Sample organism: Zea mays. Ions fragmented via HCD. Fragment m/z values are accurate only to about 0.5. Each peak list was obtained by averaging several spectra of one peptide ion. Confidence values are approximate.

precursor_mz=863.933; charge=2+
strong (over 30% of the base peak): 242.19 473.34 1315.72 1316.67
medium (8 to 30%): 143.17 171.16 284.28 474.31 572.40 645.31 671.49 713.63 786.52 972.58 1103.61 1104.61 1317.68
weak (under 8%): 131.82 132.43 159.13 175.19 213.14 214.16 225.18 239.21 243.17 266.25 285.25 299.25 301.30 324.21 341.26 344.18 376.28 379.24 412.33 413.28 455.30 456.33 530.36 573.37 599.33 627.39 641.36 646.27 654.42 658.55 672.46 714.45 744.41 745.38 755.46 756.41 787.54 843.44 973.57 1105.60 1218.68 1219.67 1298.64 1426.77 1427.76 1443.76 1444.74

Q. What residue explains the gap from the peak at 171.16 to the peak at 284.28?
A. Taking the difference yields 113.12, in agreement with leucine or isoleucine (L/I), residue mass 113.08.

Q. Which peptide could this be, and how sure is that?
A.
* GILQPDMWDVVPSNR (99%)

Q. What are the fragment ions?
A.
175.19: y1+
376.28: y3+
473.34: y4+
572.40: y5+
671.49: y6+
786.52: y7+
972.58: y8+
1103.61: y9+
1218.68: y10+
1315.72: y11+
658.55: y11++
1443.76: y12+
171.16: b2+
284.28: b3+
412.33: b4+
755.46: b7+
455.30: y4-H2O+
456.33: y4-NH3+
654.42: y6-NH3+
1298.64: y11-NH3+
1426.77: y12-NH3+
713.63: y12-H2O++
266.25: b3-H2O+
143.17: a2+
159.13: imm(W)
474.31: y4+ iso1
573.37: y5+ iso1
672.46: y6+ iso1
787.54: y7+ iso1
973.57: y8+ iso1
1104.61: y9+ iso1
1219.67: y10+ iso1
1316.67: y11+ iso1
1427.76: y12-NH3+ iso1
1444.74: y12+ iso1

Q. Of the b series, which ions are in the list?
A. b2, b3, b4 and b7.

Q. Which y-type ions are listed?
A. y1, y3, y4, y5, y6, y7, y8, y9, y10, y11 and y12.

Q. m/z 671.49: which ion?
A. At m/z 671.49: y6+, corresponding to the last 6 residues (VVPSNR), charge 1+.